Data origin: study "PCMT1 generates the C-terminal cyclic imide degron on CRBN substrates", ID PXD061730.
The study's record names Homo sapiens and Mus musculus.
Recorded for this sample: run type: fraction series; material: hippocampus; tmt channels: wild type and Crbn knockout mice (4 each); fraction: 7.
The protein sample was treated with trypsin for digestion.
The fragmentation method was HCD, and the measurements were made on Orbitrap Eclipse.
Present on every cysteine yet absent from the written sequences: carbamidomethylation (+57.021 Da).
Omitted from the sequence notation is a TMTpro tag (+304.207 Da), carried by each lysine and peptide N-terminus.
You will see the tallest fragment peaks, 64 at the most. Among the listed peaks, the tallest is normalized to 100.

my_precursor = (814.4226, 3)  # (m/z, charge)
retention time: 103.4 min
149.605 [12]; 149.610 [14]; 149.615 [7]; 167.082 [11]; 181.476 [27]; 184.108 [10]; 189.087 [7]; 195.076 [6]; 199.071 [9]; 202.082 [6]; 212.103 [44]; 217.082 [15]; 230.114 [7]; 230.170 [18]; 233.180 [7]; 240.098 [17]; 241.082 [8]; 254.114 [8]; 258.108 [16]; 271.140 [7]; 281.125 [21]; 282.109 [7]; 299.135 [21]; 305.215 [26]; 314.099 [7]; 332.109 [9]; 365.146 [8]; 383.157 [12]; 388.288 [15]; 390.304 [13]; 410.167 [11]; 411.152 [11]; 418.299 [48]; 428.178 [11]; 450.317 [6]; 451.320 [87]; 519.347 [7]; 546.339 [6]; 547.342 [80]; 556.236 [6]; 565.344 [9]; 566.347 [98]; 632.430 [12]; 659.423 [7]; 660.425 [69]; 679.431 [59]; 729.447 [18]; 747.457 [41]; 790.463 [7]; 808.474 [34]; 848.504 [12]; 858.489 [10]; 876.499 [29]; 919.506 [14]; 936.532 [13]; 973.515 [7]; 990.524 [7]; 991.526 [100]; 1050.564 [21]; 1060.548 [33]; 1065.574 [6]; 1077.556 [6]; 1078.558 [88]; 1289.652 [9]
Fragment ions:
- y1 +K, 451.320
- y2 +D, 566.347
- y3 +L, 679.431
- y4 +E, 808.474
- y5 +Q, 936.532
- y6 +E, 1065.574
- b1 +L, 418.299
- b2 +E, 547.342
- b3 +L, 660.425
- b4 +S, 747.457
- b5 +E, 876.499
- b6 +D, 991.526
- b7 +S, 1078.558
- b9 +PN, 1289.652
- y4-H2O, 790.463
- y5-NH3, 919.506
- b4-H2O, 729.447
- b5-H2O, 858.489
- b6-H2O, 973.515
- b7-H2O, 1060.548
- a1, 390.304
- a2, 519.347
- a3, 632.430
- a5, 848.504
- a7, 1050.564
- internal PN-CO, 184.108
- internal SE-CO, 189.087
- internal SE-H2O, 199.071
- internal NS, 202.082
- internal PN, 212.103
- internal SE, 217.082
- internal EQ-CO, 230.114
- internal EQ-H2O, 240.098
- internal EQ, 258.108
- internal SPN-H2O, 281.125
- internal SPN, 299.135
- internal SED-H2O, 314.099
- internal SED, 332.109
- internal PNSE, 428.178
- internal PNSEQ, 556.236
- cleaved tag, 305.215
Top hit: LELSEDSPNSEQELDK
Certainty: 0.99
Formula: C91[13C]14H171N21[15N]4O40 | Calculated mass: 2440.2466 Da | Error: -0.3 ppm | Share of listed intensity explained: 83% | Backbone bonds with an ion: 14 of 15 | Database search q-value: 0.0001 | Precursor neutral mass: 2440.246 Da